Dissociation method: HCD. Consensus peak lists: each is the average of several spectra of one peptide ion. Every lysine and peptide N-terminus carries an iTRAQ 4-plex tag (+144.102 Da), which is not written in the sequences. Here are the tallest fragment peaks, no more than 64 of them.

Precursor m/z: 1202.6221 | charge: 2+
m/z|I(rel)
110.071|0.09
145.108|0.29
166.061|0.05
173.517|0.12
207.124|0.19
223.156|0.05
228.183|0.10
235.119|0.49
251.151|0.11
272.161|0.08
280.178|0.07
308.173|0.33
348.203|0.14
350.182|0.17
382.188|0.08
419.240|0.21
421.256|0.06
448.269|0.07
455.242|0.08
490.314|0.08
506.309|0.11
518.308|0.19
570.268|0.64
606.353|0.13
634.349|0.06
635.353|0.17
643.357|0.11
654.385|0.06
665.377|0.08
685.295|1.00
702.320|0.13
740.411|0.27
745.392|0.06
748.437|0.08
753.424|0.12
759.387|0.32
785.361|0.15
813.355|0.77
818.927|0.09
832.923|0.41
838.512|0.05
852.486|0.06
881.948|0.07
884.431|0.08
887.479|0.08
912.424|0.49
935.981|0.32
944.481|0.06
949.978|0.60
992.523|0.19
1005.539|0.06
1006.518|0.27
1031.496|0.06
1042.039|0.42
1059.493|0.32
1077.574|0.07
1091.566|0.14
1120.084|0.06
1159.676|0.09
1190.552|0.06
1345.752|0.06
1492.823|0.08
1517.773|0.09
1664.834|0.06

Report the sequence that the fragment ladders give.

Neutral precursor mass: 2403.230 Da, from m/z 1202.6221 at charge 2+.

y ions, from the C-terminus, starting at water plus a proton (19.018):
y(n) 643.357: +624.339 = an unassigned stretch
y(n) 740.411: +97.054 = P
y(n) 887.479: +147.068 = F
y(n) 1159.676: +272.197 = K(+144.10)
y(n) 1345.752: +186.076 = W
y(n) 1492.823: +147.071 = F
Subtracting the last y ion from MH+: 911.41 = an unassigned stretch

b series, reading in from the N-terminus, initial value a proton (1.007):
b1 308.173: +307.166 = Y with the terminal +144.10
b2 455.242: +147.069 = F
b3 570.268: +115.026 = D
b4 685.295: +115.027 = D
b5 813.355: +128.060 = Q
b6 912.424: +99.069 = V
b7 1059.493: +147.069 = F
b9 1517.773: +458.280 = a gap, perhaps K(+144.10) + W
b10 1664.834: +147.061 = F

From these steps alone: YFDDQVFWKFP<624.339>.

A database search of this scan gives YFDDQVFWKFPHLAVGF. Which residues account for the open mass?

624.339 Da is HLAVGF, whose residues add up to 624.338.
Its calculated mass is 2403.230 Da, and the precursor gives 2403.230.

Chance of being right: 99%
Fragment annotation: 685.30 b_4; 813.36 b_5; 570.27 b_3; 949.98 b_12++; 235.12 int(PH); 912.42 b_6; 1042.04 b_14++; 832.92 b_10++; 308.17 b_1; 759.39 b_9++; 1059.49 b_7; 145.11 intact tag; 740.41 y_7; 1006.52 b_13++; 419.24 int(PHLA); 207.12 int(PH-CO); 518.31 int(PHLAV); 785.36 a_5; 1091.57 b_15++; 348.20 int(PHL); 606.35 int(FWK); 753.42 int(FWKF); 251.15 int(HL); 643.36 y_6; 110.07 H immonium; 1159.68 y_9; 1517.77 b_9; 887.48 y_8; 1492.82 y_11; 455.24 b_2; 884.43 a_6; 382.19 int(FPH); 280.18 a_1; 1664.83 b_10; 1345.75 y_10; 421.26 int(HLAV); 654.39 int(KFPH); 1120.08 b_16++; 1031.50 a_7; 223.16 int(HL-CO)